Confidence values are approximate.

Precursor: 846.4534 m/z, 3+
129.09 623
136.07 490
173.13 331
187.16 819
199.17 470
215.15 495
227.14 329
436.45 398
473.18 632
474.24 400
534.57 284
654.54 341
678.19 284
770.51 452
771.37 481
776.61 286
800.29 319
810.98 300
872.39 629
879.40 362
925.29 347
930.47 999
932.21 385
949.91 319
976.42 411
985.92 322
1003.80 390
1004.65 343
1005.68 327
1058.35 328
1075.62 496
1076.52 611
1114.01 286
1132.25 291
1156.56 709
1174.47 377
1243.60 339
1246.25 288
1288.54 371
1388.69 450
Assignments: y9 976.42, y11 +VV 1174.47, y12 +N 1288.54, y17(2+) 930.47, y18(2+) +F 1003.80, b2 +LT 215.15, b7 678.19, b22(2+) 1132.25, y1-18 129.09, a2 187.16, y10 or b21(2+) 1075.62
Putative peptide: LTAGSTFPEFVVNVVSEDGSIIKK 90%
Modified residues: none; Formula: C115H185N27O37; Protein match: Structural maintenance of chromosomes flexible hinge domain-containing protein 1 (smchd1.L, A0A1L8FYP6); Residues: 1371-1394; Neutral mass: 2536.338 Da; Residues whose order the peaks leave open: L1-T2, A3-T6, P8-V12, S16-I22

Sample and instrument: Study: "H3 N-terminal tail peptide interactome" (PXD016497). This one is from Xenopus laevis. Streptavidin beads carrying biotinylated H3.3 tail peptides incubated with interphase or mitotic egg extracts, washed, on-bead trypsin/LysC digestion, C18 StageTip desalting; RSLCnano nanoLC coupled to an Orbitrap Fusion Tribrid; Sequest HF search (Proteome Discoverer). Experimental condition: material: egg extract; extract: biotinylated H3.3 N-terminal tail peptide pull-down, streptavidin beads. Proteins were proteolysed with trypsin. Spectra were acquired by HCD fragmentation. Low-resolution MS/MS; allow 0.5 m/z on fragment masses.